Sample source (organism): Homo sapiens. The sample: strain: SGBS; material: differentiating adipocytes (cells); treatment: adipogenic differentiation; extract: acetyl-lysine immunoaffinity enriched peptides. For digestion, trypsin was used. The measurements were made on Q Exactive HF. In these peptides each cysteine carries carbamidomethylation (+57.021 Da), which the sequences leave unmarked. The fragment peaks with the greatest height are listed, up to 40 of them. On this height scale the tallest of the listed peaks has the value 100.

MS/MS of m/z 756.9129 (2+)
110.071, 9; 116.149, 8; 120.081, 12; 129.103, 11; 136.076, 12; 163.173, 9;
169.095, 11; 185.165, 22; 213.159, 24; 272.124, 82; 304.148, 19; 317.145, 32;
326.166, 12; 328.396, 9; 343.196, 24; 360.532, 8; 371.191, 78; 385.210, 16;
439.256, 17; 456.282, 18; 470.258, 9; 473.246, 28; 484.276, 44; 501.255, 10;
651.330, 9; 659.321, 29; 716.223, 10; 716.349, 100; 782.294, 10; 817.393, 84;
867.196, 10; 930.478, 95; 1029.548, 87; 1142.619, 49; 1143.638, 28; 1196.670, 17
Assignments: 317.145 -> y4, 473.246 -> y5 +R, 659.321 -> y6 +W, 716.349 -> y7 +G, 817.393 -> y8 +T, 930.478 -> y9 +L, 1029.548 -> y10 +V, 1142.619 -> y11 +I, 272.124 -> b3 +GDV, 371.191 -> b4 +V, 484.276 -> b5 +I, 1196.670 -> b11, 343.196 -> a4, 456.282 -> a5, 185.165 -> int VI-CO, 213.159 -> int VI, 501.255 -> int TGWR
Suggested sequence: GDVVIVLTGWRPGSG [very strong]
Chemical formula: C68H109N19O20 | Theoretical neutral mass: 1511.8096 Da | Error: +1.1 ppm | Explained intensity: 78% | Backbone bonds with an ion: 9 of 14 | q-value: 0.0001 | From protein: Pyruvate kinase PKM (PKM, P14618) | Residues: 506-520 | Organism: Homo sapiens | Precursor neutral mass: 1511.811 Da | Cleavage: one end was not made by the enzyme